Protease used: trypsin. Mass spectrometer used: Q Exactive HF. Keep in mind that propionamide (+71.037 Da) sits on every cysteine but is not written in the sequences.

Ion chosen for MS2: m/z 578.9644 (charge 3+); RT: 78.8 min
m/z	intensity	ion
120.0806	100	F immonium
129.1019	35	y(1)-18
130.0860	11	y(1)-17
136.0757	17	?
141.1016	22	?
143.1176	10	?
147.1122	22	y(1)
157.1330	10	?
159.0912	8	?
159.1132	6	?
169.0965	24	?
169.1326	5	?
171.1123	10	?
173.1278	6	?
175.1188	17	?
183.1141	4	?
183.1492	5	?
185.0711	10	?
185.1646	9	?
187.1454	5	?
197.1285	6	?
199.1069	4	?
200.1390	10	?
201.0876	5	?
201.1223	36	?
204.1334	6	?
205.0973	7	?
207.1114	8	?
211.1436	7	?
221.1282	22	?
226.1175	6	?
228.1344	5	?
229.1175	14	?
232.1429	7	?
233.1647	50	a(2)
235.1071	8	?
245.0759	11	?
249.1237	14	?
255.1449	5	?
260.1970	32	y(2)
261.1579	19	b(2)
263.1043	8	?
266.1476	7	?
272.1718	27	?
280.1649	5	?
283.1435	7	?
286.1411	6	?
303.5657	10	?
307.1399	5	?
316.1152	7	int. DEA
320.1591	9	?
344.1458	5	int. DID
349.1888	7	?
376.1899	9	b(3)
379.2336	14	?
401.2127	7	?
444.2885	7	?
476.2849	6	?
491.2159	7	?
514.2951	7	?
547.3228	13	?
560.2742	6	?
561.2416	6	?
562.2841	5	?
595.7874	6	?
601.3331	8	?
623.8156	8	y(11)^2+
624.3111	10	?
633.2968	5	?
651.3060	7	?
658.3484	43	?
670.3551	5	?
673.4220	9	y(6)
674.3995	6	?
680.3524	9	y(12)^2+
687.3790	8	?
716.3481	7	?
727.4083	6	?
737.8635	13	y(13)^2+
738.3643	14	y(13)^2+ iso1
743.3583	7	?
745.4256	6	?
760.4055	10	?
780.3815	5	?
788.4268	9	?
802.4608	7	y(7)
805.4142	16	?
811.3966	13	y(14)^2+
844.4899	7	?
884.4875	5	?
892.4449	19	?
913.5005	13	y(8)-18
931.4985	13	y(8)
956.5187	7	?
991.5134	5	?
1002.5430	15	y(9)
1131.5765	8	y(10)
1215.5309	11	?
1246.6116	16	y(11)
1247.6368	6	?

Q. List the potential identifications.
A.
1. IFDIDEAEEGIKDLK	near certain

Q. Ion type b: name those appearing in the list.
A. b2 and b3.

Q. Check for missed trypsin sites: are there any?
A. 1, namely after K12.